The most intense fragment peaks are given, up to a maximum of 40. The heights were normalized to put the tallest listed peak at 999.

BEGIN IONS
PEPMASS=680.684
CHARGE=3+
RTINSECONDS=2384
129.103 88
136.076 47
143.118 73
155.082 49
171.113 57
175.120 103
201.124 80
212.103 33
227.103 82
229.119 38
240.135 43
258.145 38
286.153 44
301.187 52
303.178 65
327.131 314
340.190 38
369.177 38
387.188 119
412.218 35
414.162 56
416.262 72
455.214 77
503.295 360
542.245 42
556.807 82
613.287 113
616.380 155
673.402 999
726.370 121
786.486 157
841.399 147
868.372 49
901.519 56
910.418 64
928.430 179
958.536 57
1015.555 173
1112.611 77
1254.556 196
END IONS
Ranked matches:
- KEEPEIDSPGGDIGLSLQR (confident)
Modified residues: none
Molecular formula: C86H142N24O33
Theoretical neutral mass: 2039.0171 Da
Share of listed intensity explained: 93%
Backbone bonds with an ion: 16 of 18
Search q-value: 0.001
Protein's organism: Homo sapiens
Neutral mass: 2039.030 Da
Specificity: one end was not made by the enzyme
Order not fixed by the main ion series: K1-E2, P4-E5
What each peak is: 143.118 internal-IG-CO; 155.082 internal-PG; 171.113 internal-IG; 175.120 y1; 201.124 internal-LS; 212.103 internal-PGG; 227.103 internal-EP; 229.119 internal-ID; 240.135 b2-H2O; 258.145 b2; 286.153 y2-NH3; 303.178 y2; 327.131 internal-PGGD; 340.190 internal-PEI; 369.177 b3-H2O; 387.188 b3; 416.262 y3; 455.214 internal-PEID; 503.295 y4; 542.245 internal-PEIDS; 556.807 y11++; 613.287 b5; 616.380 y5; 673.402 y6; 726.370 b6; 786.486 y7; 841.399 b7; 901.519 y8; 910.418 b8-H2O; 928.430 b8; 958.536 y9; 1015.555 y10; 1112.611 y11; 1254.556 b12

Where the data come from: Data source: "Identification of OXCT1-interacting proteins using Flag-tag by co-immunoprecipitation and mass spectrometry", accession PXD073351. The sample originates from Homo sapiens. Sample conditions: strain: Huh7; material: cells; extract: Flag immunoprecipitate, in-gel trypsin digest. Enzyme: trypsin. Acquisition details: instrument Q Exactive HF-X, fragmentation HCD.